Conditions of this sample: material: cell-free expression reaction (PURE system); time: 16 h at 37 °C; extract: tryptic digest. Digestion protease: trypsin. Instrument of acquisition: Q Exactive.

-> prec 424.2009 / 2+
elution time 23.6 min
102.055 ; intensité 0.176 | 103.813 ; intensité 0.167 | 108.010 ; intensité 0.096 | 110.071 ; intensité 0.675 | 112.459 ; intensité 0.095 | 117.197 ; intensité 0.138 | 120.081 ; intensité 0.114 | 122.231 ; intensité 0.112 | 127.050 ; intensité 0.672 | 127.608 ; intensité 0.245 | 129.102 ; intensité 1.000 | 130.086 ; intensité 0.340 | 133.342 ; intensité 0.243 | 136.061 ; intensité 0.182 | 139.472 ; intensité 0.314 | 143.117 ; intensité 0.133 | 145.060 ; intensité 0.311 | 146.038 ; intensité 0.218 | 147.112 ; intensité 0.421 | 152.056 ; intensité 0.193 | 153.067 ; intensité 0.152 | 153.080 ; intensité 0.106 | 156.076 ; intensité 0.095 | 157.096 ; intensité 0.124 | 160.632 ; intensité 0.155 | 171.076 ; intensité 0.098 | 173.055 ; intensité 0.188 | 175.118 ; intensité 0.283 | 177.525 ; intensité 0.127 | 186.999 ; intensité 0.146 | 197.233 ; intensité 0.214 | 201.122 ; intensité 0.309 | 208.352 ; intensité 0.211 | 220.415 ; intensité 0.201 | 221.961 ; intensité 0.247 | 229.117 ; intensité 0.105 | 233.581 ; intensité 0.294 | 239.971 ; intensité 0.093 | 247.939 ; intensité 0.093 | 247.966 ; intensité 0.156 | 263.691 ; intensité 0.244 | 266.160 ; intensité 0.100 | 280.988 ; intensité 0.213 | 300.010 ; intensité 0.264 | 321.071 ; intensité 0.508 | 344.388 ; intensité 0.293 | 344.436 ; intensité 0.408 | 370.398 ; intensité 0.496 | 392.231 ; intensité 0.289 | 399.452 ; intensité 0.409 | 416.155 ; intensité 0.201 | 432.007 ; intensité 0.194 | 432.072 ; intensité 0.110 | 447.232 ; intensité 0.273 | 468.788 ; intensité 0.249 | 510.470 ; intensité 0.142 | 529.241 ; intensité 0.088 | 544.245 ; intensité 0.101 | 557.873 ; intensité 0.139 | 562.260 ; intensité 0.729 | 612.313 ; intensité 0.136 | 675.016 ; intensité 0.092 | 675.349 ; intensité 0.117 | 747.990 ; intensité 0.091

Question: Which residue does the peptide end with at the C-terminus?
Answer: K = lysine.

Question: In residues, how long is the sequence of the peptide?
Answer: The peptide has 7 residues.

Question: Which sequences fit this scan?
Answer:
  GDIDYHK 99%

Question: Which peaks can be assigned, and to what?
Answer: 129.102 -> y1-H2O, 562.260 -> y4, 110.071 -> Imm-H, 147.112 -> y1, 130.086 -> y1-NH3, 145.060 -> a2, 447.232 -> y3, 416.155 -> internal-DYH, 173.055 -> b2, 675.349 -> y5, 544.245 -> y4-H2O, 266.160 -> y2-H2O, 529.241 -> internal-IDYH

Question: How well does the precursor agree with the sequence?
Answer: Calculation gives m/z 424.2009, hence an error of +0.1 ppm.

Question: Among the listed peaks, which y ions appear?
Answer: y1, y3, y4 and y5.

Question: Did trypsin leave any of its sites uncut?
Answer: There are none.